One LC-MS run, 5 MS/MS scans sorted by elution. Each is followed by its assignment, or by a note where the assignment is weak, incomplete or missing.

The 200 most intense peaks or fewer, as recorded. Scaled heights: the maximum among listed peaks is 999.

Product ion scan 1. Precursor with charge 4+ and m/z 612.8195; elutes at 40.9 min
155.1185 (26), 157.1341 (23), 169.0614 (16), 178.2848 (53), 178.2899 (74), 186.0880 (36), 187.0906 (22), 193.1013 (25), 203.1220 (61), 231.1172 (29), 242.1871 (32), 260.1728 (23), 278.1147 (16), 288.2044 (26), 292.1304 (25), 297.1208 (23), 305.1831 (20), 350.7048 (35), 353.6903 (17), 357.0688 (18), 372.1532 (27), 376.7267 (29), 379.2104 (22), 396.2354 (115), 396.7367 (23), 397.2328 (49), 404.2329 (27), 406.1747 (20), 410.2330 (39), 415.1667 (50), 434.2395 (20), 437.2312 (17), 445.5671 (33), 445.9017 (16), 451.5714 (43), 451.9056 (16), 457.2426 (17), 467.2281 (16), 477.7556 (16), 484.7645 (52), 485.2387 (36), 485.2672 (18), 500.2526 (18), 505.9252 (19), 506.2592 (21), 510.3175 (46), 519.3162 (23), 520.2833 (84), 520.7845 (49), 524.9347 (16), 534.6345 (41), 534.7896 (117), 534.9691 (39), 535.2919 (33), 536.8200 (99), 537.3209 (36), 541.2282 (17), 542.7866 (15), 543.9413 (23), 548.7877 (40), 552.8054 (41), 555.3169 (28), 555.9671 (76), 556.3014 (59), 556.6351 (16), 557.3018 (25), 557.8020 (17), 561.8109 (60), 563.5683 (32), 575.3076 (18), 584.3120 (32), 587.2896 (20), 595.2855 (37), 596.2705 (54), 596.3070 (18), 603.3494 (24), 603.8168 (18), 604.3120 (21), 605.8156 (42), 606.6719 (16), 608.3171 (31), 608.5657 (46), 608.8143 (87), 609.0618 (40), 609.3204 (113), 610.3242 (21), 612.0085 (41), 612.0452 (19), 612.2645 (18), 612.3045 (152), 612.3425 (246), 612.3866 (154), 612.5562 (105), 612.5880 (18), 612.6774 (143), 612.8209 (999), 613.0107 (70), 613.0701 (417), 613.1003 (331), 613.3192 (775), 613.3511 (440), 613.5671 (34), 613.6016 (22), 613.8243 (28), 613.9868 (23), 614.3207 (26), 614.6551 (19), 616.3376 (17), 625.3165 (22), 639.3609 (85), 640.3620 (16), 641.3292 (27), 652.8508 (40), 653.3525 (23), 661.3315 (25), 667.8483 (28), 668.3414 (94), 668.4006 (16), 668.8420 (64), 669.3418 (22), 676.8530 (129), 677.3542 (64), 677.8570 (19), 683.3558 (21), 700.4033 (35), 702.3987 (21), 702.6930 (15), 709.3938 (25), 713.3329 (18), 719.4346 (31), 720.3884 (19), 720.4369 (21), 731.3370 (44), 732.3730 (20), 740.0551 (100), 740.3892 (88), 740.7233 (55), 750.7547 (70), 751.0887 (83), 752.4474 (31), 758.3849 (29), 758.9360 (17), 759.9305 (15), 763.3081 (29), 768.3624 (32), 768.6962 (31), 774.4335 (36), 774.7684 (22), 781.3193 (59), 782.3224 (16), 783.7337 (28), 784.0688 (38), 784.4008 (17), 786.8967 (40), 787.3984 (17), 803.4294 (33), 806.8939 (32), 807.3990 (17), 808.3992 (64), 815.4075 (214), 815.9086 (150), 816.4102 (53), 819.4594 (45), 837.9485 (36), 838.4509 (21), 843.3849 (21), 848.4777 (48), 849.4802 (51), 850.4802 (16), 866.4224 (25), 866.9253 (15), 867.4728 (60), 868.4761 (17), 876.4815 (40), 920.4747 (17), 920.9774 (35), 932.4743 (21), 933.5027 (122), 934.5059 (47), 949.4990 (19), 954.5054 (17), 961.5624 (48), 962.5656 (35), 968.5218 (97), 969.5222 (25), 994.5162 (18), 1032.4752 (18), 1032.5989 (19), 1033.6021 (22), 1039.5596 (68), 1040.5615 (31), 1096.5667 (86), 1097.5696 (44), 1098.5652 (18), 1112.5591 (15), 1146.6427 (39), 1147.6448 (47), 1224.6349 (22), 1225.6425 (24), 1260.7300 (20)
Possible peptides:
  VMIHQPLGGYQGQATDIEIHAR[Methyl]	85%
Peak labels: 186.0880 -> internal-QG | 203.1220 -> a2 | 231.1172 -> b2 | 260.1728 -> y2 | 278.1147 -> internal-GGY | 292.1304 -> internal-YQ | 353.6903 -> b6(2+) | 376.7267 -> y6(2+) | 379.2104 -> internal-IHQ | 397.2328 -> y3 | 406.1747 -> internal-GGYQ | 410.2330 -> b7(2+) | 434.2395 -> y7(2+) | 451.5714 -> y12(3+) | 451.9056 -> y12(3+)+i | 484.7645 -> y8(2+) | 485.2672 -> y8(2+)+i | 505.9252 -> y13(3+) | 506.2592 -> y13(3+)+i | 510.3175 -> y4 | 520.2833 -> y9(2+) | 520.7845 -> y9(2+)+i | 524.9347 -> y14(3+) | 543.9413 -> y15(3+) | 548.7877 -> b10(2+) | 575.3076 -> y10-H2O(2+) | 584.3120 -> y10(2+) | 603.8168 -> b11-H2O(2+) | 608.3171 -> precursor-H2O(4+) | 608.5657 -> precursor-NH3(4+) | 608.8143 -> precursor-NH3(4+)+i | 609.0618 -> precursor-NH3(4+)+2i | 609.3204 -> b5 | 610.3242 -> b5+i | 612.8209 -> precursor(4+) | 613.0701 -> precursor(4+)+i | 613.3192 -> precursor(4+)+2i | 613.5671 -> precursor(4+)+3i | 639.3609 -> y5 | 640.3620 -> y5+i | 641.3292 -> b12(2+) | 667.8483 -> y12-H2O(2+) | 668.3414 -> y12-NH3(2+) | 668.8420 -> y12-NH3(2+)+i | 669.3418 -> y12-NH3(2+)+2i | 676.8530 -> y12(2+) | 677.3542 -> y12(2+)+i | 677.8570 -> y12(2+)+2i | 740.0551 -> y20(3+) | 740.3892 -> y20(3+)+i | 740.7233 -> y20(3+)+2i | 752.4474 -> y6 | 758.3849 -> y13(2+) | 783.7337 -> y21(3+) | 784.0688 -> y21(3+)+i | 784.4008 -> y21(3+)+2i | 786.8967 -> y14(2+) | 787.3984 -> y14(2+)+i | 806.8939 -> y15-NH3(2+) | 807.3990 -> y15-NH3(2+)+i | 815.4075 -> y15(2+) | 815.9086 -> y15(2+)+i | 816.4102 -> y15(2+)+2i | 819.4594 -> b7 | 867.4728 -> y7 | 868.4761 -> y7+i | 876.4815 -> b8 | 920.4747 -> y17(2+) | 920.9774 -> y17(2+)+i | 933.5027 -> b9 | 934.5059 -> b9+i | 968.5218 -> y8 | 969.5222 -> y8+i | 1039.5596 -> y9 | 1040.5615 -> y9+i | 1096.5667 -> b10 | 1097.5696 -> b10+i | 1098.5652 -> b10+2i | 1224.6349 -> b11 | 1225.6425 -> b11+i

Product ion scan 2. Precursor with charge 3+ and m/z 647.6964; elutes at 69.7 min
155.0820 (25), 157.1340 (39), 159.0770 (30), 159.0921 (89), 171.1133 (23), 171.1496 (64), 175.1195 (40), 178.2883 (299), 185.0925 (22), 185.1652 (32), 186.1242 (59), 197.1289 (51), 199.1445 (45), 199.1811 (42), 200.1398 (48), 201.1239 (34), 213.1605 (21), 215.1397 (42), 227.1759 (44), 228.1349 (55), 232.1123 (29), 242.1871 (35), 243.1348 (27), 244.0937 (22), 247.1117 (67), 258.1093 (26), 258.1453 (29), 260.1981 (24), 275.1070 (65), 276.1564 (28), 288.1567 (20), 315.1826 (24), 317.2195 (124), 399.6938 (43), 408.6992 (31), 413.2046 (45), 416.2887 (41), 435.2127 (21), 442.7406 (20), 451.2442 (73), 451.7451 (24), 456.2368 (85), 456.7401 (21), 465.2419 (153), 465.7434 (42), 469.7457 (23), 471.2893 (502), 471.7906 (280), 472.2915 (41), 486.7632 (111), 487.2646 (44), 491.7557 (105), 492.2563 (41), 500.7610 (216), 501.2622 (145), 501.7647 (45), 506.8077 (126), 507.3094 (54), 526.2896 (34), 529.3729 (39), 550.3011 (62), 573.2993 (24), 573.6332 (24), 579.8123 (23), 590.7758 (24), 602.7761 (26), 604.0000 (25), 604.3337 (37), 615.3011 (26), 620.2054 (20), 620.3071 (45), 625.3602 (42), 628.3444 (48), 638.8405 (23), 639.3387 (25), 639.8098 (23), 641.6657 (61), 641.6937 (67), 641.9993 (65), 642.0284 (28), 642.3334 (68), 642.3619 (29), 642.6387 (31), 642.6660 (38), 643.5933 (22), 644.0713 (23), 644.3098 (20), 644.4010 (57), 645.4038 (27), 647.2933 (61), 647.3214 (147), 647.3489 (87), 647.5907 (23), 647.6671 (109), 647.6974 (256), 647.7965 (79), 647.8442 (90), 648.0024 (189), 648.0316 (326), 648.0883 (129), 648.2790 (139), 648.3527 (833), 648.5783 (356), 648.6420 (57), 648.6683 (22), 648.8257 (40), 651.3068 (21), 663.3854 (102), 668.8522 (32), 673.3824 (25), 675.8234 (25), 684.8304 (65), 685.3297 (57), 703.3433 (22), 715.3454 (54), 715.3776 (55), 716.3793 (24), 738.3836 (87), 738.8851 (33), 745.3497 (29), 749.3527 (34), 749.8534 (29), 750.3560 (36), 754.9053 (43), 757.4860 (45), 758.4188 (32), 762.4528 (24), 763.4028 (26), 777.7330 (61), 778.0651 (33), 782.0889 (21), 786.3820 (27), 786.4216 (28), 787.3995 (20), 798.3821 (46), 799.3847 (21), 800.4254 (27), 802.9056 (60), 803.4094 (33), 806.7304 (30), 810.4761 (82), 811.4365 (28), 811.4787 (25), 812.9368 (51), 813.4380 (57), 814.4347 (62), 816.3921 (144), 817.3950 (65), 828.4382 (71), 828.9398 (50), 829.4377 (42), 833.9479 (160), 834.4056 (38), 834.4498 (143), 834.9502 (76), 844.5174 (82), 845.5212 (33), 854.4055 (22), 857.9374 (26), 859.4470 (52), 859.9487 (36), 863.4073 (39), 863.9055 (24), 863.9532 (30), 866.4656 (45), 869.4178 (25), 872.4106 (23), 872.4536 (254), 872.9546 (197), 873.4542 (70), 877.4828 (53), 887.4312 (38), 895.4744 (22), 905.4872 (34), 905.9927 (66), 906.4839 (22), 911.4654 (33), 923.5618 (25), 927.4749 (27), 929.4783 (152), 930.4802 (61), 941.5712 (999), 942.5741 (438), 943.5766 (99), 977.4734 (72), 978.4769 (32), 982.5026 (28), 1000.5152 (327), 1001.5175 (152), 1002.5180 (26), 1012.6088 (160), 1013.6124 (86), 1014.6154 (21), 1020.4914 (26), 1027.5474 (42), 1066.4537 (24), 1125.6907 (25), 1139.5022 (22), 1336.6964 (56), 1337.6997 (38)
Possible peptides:
  WKE[Methyl]GEATLAPSLDLVGKI	40%
  WKEGE[Methyl]ATLAPSLDLVGKI	40%
  WK[Methyl]EGEATLAPSLDLVGKI	5%
Peak labels under the best match: 159.0921 -> imm(W) | 185.0925 -> internal-PS | 185.1652 -> internal-LV-CO | 186.1242 -> internal-GK | 197.1289 -> internal-TL-H2O | 201.1239 -> internal-SL | 213.1605 -> internal-LV | 215.1397 -> internal-TL | 242.1871 -> y2-H2O | 258.1093 -> internal-GEA | 260.1981 -> y2 | 315.1826 -> b2 | 317.2195 -> y3 | 399.6938 -> b7-H2O(2+) | 408.6992 -> b7(2+) | 413.2046 -> internal-PSLD | 416.2887 -> y4 | 456.2368 -> b8-H2O(2+) | 456.7401 -> b8-H2O(2+)+i | 465.2419 -> b8(2+) | 465.7434 -> b8(2+)+i | 471.2893 -> y9(2+) | 471.7906 -> y9(2+)+i | 472.2915 -> y9(2+)+2i | 491.7557 -> b9-H2O(2+) | 492.2563 -> b9-H2O(2+)+i | 500.7610 -> b9(2+) | 501.2622 -> b9(2+)+i | 501.7647 -> b9(2+)+2i | 506.8077 -> y10(2+) | 507.3094 -> y10(2+)+i | 526.2896 -> internal-PSLDL | 529.3729 -> y5 | 625.3602 -> internal-PSLDLV | 641.6937 -> precursor-H2O(3+) | 642.0284 -> precursor-H2O(3+)+i | 642.3619 -> precursor-H2O(3+)+2i | 644.3098 -> b5 | 644.4010 -> y6 | 645.4038 -> y6+i | 647.6974 -> precursor(3+) | 715.3454 -> b6 | 757.4860 -> y7 | 763.4028 -> b14(2+) | 798.3821 -> b7-H2O | 799.3847 -> b7-H2O+i | 812.9368 -> b15(2+) | 813.4380 -> b15(2+)+i | 816.3921 -> b7 | 817.3950 -> b7+i | 844.5174 -> y8 | 845.5212 -> y8+i | 905.4872 -> b17(2+) | 905.9927 -> b17(2+)+i | 911.4654 -> b8-H2O | 923.5618 -> y9-H2O | 929.4783 -> b8 | 930.4802 -> b8+i | 941.5712 -> y9 | 942.5741 -> y9+i | 943.5766 -> y9+2i | 982.5026 -> b9-H2O | 1000.5152 -> b9 | 1001.5175 -> b9+i | 1002.5180 -> b9+2i | 1012.6088 -> y10 | 1013.6124 -> y10+i | 1014.6154 -> y10+2i | 1125.6907 -> y11

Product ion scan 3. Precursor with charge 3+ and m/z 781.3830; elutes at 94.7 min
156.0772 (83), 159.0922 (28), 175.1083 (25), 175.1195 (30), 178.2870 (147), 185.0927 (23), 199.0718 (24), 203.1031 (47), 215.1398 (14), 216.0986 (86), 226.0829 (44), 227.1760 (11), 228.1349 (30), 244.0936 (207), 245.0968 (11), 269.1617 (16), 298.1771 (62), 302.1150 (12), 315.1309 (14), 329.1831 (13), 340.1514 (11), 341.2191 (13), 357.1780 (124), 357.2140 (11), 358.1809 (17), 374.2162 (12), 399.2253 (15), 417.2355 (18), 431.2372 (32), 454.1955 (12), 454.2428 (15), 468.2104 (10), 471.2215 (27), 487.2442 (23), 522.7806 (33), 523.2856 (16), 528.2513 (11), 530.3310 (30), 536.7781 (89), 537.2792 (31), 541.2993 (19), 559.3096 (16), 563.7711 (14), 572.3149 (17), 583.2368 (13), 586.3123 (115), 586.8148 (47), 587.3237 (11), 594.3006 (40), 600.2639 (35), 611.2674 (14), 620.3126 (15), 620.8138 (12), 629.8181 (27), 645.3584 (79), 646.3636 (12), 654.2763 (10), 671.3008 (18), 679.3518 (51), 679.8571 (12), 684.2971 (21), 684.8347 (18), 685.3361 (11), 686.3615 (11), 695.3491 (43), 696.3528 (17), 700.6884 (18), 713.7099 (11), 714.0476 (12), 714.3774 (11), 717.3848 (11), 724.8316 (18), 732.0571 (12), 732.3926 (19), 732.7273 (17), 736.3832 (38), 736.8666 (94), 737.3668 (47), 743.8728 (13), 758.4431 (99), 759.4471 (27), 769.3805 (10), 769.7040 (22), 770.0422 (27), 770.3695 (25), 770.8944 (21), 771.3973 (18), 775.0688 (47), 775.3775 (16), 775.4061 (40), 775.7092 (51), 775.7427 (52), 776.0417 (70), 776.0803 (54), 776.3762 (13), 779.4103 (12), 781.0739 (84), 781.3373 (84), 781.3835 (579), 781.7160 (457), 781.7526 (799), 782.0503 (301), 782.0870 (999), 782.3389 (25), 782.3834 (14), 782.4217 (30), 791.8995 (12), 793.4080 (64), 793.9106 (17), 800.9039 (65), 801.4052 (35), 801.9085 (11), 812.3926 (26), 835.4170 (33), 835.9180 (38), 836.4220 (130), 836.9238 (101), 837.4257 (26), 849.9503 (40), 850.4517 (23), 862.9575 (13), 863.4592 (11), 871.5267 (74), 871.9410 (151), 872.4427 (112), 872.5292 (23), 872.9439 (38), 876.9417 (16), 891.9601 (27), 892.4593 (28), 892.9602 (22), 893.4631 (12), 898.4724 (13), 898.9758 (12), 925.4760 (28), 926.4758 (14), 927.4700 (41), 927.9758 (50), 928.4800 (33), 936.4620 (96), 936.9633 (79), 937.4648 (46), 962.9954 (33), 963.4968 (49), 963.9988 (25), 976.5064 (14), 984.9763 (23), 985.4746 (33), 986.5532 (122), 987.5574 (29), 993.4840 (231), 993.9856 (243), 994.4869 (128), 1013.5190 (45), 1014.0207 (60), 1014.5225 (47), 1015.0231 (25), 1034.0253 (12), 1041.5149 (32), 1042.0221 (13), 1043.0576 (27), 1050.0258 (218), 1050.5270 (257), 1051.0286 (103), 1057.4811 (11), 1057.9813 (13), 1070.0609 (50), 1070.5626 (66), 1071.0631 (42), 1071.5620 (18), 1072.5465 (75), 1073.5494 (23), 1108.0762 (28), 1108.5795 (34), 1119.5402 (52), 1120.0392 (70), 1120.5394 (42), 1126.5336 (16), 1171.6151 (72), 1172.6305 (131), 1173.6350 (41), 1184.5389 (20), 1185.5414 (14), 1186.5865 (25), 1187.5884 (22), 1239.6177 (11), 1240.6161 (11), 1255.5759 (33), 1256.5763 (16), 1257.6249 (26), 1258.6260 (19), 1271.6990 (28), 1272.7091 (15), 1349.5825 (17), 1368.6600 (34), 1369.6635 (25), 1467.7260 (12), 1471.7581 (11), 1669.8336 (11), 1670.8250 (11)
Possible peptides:
  NELNEAAETLANFLKDDANIH	99%
Peak labels: 156.0772 -> y1 | 215.1398 -> internal-TL | 216.0986 -> a2 | 226.0829 -> b2-H2O | 228.1349 -> internal-LN | 244.0936 -> b2 | 245.0968 -> b2+i | 269.1617 -> y2 | 315.1309 -> internal-NEA | 329.1831 -> a3 | 340.1514 -> b3-NH3 | 357.1780 -> b3 | 357.2140 -> internal-LKD | 358.1809 -> b3+i | 454.1955 -> b4-NH3 | 454.2428 -> y4 | 471.2215 -> b4 | 536.7781 -> y9(2+) | 537.2792 -> y9(2+)+i | 583.2368 -> b5-NH3 | 600.2639 -> b5 | 620.3126 -> y11-H2O(2+) | 620.8138 -> y11-H2O(2+)+i | 654.2763 -> b6-NH3 | 671.3008 -> b6 | 684.2971 -> y6 | 736.3832 -> y13(2+) | 775.3775 -> precursor-H2O(3+) | 775.7092 -> precursor-NH3(3+) | 776.0417 -> precursor-NH3(3+)+i | 776.3762 -> precursor-NH3(3+)+2i | 781.3835 -> precursor(3+) | 781.7160 -> precursor(3+)+i | 782.0503 -> precursor(3+)+2i | 782.3834 -> precursor(3+)+3i | 791.8995 -> y14-H2O(2+) | 800.9039 -> y14(2+) | 801.4052 -> y14(2+)+i | 801.9085 -> y14(2+)+2i | 812.3926 -> y7 | 836.4220 -> y15(2+) | 836.9238 -> y15(2+)+i | 837.4257 -> y15(2+)+2i | 871.9410 -> y16(2+) | 872.4427 -> y16(2+)+i | 872.9439 -> y16(2+)+2i | 925.4760 -> y8 | 926.4758 -> y8+i | 936.4620 -> y17(2+) | 936.9633 -> y17(2+)+i | 937.4648 -> y17(2+)+2i | 984.9763 -> y18-NH3(2+) | 985.4746 -> y18-NH3(2+)+i | 993.4840 -> y18(2+) | 993.9856 -> y18(2+)+i | 994.4869 -> y18(2+)+2i | 1041.5149 -> y19-NH3(2+) | 1042.0221 -> y19-NH3(2+)+i | 1050.0258 -> y19(2+) | 1050.5270 -> y19(2+)+i | 1051.0286 -> y19(2+)+2i | 1072.5465 -> y9 | 1073.5494 -> y9+i | 1186.5865 -> y10 | 1187.5884 -> y10+i | 1239.6177 -> y11-H2O | 1240.6161 -> y11-H2O+i | 1257.6249 -> y11 | 1258.6260 -> y11+i | 1471.7581 -> y13

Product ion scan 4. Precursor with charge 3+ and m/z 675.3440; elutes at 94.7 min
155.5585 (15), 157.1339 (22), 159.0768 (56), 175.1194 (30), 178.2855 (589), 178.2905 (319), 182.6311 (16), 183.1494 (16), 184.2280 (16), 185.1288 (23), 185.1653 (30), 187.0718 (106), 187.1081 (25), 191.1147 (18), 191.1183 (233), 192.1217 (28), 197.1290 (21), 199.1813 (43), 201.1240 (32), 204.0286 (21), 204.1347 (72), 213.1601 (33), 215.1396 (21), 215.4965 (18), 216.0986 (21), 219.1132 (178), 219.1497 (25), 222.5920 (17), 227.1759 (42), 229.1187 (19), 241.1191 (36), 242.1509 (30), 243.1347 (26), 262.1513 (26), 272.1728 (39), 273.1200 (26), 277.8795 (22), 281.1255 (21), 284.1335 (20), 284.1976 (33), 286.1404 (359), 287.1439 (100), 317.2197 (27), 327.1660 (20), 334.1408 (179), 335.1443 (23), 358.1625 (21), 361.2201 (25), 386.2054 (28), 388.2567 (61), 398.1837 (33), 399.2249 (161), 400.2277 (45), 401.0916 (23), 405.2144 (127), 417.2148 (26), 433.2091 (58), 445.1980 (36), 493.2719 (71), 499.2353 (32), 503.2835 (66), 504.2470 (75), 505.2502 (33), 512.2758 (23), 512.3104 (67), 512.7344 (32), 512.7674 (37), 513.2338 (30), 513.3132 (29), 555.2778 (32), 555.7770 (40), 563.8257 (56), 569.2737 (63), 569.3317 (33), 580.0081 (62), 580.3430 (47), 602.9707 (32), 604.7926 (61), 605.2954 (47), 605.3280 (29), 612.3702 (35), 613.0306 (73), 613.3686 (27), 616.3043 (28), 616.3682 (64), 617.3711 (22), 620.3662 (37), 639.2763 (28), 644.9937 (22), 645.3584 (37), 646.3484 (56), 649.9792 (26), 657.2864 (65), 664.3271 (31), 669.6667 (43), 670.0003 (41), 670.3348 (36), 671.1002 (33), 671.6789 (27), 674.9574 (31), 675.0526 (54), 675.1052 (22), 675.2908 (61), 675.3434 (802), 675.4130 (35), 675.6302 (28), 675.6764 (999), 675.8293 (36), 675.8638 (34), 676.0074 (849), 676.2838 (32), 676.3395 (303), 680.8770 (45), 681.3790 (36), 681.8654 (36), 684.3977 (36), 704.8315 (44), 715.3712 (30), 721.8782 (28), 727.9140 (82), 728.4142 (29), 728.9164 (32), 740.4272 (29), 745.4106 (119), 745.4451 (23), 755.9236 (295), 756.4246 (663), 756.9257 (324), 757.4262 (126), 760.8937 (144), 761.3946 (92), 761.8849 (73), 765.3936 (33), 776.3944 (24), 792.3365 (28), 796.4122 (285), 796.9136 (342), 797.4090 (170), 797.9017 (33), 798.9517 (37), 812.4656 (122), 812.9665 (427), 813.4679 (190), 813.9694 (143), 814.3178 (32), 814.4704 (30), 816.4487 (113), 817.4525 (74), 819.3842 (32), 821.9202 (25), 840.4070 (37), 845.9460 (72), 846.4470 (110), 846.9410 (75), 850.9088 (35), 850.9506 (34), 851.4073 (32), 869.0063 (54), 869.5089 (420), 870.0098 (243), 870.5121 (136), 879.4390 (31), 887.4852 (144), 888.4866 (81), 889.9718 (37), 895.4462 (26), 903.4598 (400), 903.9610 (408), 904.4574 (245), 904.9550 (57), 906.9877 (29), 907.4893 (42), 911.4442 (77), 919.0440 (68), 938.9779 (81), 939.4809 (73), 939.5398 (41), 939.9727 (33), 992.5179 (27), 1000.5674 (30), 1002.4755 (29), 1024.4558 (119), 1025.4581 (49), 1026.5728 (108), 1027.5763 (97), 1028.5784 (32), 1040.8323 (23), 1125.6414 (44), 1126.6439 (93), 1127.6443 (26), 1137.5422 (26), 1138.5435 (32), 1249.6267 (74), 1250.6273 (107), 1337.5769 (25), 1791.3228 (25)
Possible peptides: no confident match

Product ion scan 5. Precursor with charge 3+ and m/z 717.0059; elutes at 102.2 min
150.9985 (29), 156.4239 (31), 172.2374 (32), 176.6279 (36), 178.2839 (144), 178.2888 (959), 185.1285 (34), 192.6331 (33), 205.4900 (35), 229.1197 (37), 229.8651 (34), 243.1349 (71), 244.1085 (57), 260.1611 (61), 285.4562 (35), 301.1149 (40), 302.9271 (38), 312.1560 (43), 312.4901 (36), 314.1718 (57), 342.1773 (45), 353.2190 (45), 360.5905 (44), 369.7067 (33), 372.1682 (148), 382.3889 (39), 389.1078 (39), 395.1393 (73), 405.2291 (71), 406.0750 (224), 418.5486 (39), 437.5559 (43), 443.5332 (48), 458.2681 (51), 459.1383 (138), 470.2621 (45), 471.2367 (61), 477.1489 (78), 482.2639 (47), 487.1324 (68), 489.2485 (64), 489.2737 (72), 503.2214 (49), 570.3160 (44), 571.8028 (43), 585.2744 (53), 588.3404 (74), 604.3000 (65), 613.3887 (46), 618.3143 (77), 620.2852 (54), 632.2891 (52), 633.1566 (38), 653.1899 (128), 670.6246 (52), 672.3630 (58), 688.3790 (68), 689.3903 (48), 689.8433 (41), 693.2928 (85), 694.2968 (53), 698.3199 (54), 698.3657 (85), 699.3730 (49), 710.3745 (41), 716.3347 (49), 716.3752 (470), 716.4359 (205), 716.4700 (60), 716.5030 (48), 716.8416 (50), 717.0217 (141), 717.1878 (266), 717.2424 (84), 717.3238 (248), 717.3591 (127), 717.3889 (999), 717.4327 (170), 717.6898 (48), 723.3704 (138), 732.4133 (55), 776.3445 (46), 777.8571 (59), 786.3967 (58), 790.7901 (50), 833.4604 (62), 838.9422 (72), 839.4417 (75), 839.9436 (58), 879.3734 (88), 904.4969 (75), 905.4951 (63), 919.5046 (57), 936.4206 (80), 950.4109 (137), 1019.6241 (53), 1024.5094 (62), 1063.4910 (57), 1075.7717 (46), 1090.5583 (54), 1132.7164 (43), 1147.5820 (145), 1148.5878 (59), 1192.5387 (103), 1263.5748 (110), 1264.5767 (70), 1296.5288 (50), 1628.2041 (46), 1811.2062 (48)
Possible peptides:
  FGEMEVWALEAYGAAYTLQ	90%
Peak labels: 243.1349 -> y2-NH3 | 260.1611 -> y2 | 693.2928 -> b6 | 694.2968 -> b6+i | 723.3704 -> y7 | 879.3734 -> b7 | 950.4109 -> b8 | 1063.4910 -> b9 | 1192.5387 -> b10 | 1263.5748 -> b11 | 1264.5767 -> b11+i

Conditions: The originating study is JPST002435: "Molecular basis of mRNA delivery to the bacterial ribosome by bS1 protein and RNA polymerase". The analysed material came from Escherichia coli. Sample conditions: fraction: peptide SEC fraction 8. Digestion of the proteins employed trypsin. Spectra were acquired by HCD fragmentation; the instrument was Orbitrap Fusion Lumos.